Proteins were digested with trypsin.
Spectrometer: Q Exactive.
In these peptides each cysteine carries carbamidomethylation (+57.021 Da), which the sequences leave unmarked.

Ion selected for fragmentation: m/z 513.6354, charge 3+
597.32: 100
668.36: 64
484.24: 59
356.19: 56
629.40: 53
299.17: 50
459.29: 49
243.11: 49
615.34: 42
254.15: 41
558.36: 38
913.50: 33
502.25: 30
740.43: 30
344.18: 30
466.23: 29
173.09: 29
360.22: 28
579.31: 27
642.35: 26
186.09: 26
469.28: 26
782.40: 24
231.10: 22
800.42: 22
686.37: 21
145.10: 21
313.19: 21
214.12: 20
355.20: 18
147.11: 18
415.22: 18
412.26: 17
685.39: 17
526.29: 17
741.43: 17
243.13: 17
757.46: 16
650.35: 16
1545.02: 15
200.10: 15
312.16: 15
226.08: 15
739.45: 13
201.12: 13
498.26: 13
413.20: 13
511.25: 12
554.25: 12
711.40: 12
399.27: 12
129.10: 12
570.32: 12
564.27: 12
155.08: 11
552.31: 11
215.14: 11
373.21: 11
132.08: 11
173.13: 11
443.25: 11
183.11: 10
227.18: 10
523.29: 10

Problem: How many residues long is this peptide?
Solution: Length: 14 residues.

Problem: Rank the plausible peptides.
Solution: NQLIEIAQAVVNVK
Estimated confidence: 99%
Lower-ranked matches: none in contention

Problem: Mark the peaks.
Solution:
y1-H2O 129.10
y1 147.11
b2-NH3 226.08
b2 243.11
internal-QAV 299.17
internal-IAQ 313.19
b3 356.19
y3 360.22
internal-VVNV 412.26
y4 459.29
b4 469.28
y5 558.36
y6 629.40
b6 711.40
y7-NH3 740.43
y7 757.46

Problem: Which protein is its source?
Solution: YicC family protein (FUT82_03160, A0A0B7GYT1, Treponema phagedenis), residues 261 to 274.

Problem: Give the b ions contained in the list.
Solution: b2, b3, b4 and b6.

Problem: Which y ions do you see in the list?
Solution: y1, y3, y4, y5, y6 and y7.